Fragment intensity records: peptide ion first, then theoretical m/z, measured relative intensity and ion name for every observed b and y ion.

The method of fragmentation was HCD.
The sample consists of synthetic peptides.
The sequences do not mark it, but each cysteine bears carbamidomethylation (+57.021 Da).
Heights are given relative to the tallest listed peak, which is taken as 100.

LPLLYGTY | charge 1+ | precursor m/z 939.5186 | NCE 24
211.14	15 b2
283.13	4 y2
324.23	60 b3
340.15	4 y3
437.31	73 b4
503.21	12 y4
600.38	100 b5
616.30	28 y5
657.40	38 b6
729.38	5 y6
758.44	57 b7
826.43	28 y7

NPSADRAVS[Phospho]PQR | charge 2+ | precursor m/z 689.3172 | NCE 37
175.12	62 y1
212.10	9 b2
299.14	7 b3
400.23	100 y3
447.22	14 y7^2
485.20	6 b5
567.23	6 y4
641.30	15 b6
712.34	7 b7
811.41	15 b8

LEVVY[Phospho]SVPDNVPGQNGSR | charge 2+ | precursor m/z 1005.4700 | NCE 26
175.12	3 y1
243.13	7 b2
342.20	10 b3
433.22	2 y4
441.27	5 b4
684.30	6 b5
715.35	52 y7
771.33	8 b6
814.42	2 y8
870.40	7 b7
1140.54	100 y11
1239.61	6 y12
1295.59	10 b11
1326.64	12 y13
1569.67	3 y14

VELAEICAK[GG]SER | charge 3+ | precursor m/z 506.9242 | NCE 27
175.12	9 y1
229.12	97 b2
304.16	7 y2
317.17	3 y4^2
342.20	10 b3
352.69	4 y5^2
391.19	34 y3
413.24	5 b4
432.70	24 y6^2
489.25	32 y7^2
542.28	9 b5
553.77	23 y8^2
589.29	56 y9^2
633.33	29 y4
645.83	82 y10^2
655.37	3 b6
704.37	53 y5
710.35	21 y11^2
864.40	100 y6
977.48	40 y7
1106.53	22 y8
1177.56	10 y9

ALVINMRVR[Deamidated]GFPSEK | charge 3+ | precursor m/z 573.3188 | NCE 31
147.11	11 y1
185.13	72 b2
276.16	5 y2
284.20	20 b3
363.19	2 y3
460.24	38 y4
538.80	4 y9^2
604.32	10 y10^2
607.31	4 y5
661.34	70 y11^2
664.33	25 y6
717.88	100 y12^2
767.41	90 y13^2
821.42	1 y7
823.96	3 y14^2
920.48	1 y8
1076.58	1 y9

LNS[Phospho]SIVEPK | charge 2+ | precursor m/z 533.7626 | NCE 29
147.11	17 y1
228.13	29 b2
244.17	100 y2
373.21	25 y3
395.13	10 b3
472.28	29 y4
477.22	5 y8^2
585.36	16 y5
672.39	18 y6
839.39	37 y7
953.43	17 y8

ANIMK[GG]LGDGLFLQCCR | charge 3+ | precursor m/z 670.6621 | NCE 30
175.12	7 y1
186.09	66 b2
299.17	28 b3
312.12	6 y4^2
335.15	9 y2
368.67	9 y5^2
430.21	4 b4
442.20	8 y6^2
495.18	46 y3
498.74	1 y7^2
564.30	1 b10^2
613.28	1 y10^2
623.24	100 y4
669.82	3 y11^2
672.35	7 b5
736.32	82 y5
785.43	5 b6
790.89	14 y12^2
842.46	2 b7
856.41	17 y13^2
883.39	76 y6
912.95	5 y14^2
957.48	2 b8
996.48	5 y7
1014.50	10 b9
1053.50	11 y8
1127.59	12 b10
1168.52	3 y9
1225.55	18 y10
1274.66	4 b11
1338.63	11 y11

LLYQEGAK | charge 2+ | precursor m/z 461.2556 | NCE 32
147.11	4 y1
218.15	2 y2
227.18	14 b2
275.17	17 y3
348.17	2 y6^2
404.21	21 y4
532.27	14 y5
695.34	100 y6
808.42	30 y7